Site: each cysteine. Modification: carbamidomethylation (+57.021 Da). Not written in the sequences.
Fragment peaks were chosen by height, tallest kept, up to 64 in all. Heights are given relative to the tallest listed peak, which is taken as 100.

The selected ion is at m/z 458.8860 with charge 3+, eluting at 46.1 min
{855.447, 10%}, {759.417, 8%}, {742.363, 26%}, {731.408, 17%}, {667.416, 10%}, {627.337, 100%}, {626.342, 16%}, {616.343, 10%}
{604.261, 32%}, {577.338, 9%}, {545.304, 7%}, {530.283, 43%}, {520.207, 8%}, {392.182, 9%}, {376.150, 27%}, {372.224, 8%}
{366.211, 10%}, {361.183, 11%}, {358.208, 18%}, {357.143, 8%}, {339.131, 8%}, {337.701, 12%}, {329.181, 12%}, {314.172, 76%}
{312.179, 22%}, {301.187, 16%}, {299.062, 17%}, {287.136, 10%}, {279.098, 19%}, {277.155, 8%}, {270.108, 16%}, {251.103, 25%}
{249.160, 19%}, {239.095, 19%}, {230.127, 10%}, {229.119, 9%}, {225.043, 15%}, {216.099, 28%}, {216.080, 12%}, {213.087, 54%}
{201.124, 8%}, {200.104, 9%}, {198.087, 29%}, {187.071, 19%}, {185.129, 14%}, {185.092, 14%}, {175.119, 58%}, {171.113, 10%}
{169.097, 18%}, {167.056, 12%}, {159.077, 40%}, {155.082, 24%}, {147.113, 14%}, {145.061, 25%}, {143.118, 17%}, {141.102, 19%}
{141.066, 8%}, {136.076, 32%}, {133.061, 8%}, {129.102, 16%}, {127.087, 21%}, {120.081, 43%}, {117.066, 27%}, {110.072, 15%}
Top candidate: SGPDYIDPAFHR
Match confidence: 99%
Other possibilities: none
Modified residues: none
Molecular formula: C62H87N17O19
Calculated mass: 1373.6364 Da
Mass error: -0.2 ppm
Backbone bonds with an ion: 9 of 11
Species: Paracoccus denitrificans
Precursor neutral mass: 1373.636 Da
Marked peaks:
- 175.119: y1
- 312.179: y2
- 230.127: y3^2+
- 530.283: y4
- 627.337: y5
- 314.172: y5^2+
- 742.363: y6
- 855.447: y7
- 145.061: b2
- 357.143: b4
- 520.207: b5
- 339.131: b4-H2O
- 117.066: a2
- 270.108: internal GPD
- 376.150: internal PDY
- 392.182: internal DYI
- 604.261: internal PDYID
- 110.072: immonium H
- 120.081: immonium F
- 136.076: immonium Y

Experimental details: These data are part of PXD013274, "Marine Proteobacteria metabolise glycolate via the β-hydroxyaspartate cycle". The sample was taken from Paracoccus denitrificans PD1222. Recorded for this sample: strain: PD1222; material: cells; time: mid-exponential phase; extract: SDS lysate, tryptic peptides (SP3). The protease here was trypsin. These spectra were measured on Q Exactive.